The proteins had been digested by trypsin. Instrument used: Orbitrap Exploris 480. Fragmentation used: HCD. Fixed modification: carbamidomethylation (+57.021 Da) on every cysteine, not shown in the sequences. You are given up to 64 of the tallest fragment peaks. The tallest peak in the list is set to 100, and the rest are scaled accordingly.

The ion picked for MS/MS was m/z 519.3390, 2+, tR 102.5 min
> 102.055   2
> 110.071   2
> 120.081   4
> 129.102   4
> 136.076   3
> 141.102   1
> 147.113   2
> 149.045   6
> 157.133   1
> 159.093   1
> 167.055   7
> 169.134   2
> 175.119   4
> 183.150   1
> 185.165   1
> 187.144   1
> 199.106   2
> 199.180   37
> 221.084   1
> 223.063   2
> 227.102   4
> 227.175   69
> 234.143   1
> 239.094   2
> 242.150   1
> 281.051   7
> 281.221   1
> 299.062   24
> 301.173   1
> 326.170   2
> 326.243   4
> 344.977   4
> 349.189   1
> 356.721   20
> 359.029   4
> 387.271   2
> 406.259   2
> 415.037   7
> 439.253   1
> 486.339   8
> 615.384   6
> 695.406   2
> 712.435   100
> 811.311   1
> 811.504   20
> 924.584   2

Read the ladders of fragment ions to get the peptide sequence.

With a charge of 2+, the precursor at m/z 519.3390 amounts to 1036.663 Da as a neutral molecule.

Here is the y series, read from the C-terminus and starting from water plus a proton (19.018):
y1 175.119: +156.101 = R
y3 387.271: +212.152 = a gap (could be L/I + V, in either order)
y4 486.339: +99.068 = V
y5 615.384: +129.045 = E
y6 712.435: +97.051 = P
y7 811.504: +99.069 = V
y8 924.584: +113.080 = L/I
MH+ exceeds the last y ion by 113.09, corresponding to L/I

We read the b series from the N-terminus, starting from a proton (1.007):
b2 227.175: +226.168 = tentatively L/I + L/I
b3 326.243: +99.068 = V

That gives LLVPEV[212.152 Da]R; these steps do not settle the rest. Each L may be isoleucine.

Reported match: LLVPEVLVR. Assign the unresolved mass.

212.152 = LV (calculated 212.152)
Peptide mass: 1036.664 Da (calculated).

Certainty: 0.99
Peak identities: 175.119: y1, 387.271: y3, 486.339: y4, 615.384: y5, 712.435: y6, 356.721: y6++, 811.504: y7, 406.259: y7++, 924.584: y8, 227.175: b2, 326.243: b3, 695.406: y6-NH3, 199.180: a2, 199.106: internal PE-CO, 227.102: internal PE, 326.170: internal VPE, 439.253: internal LVPE, 102.055: immonium E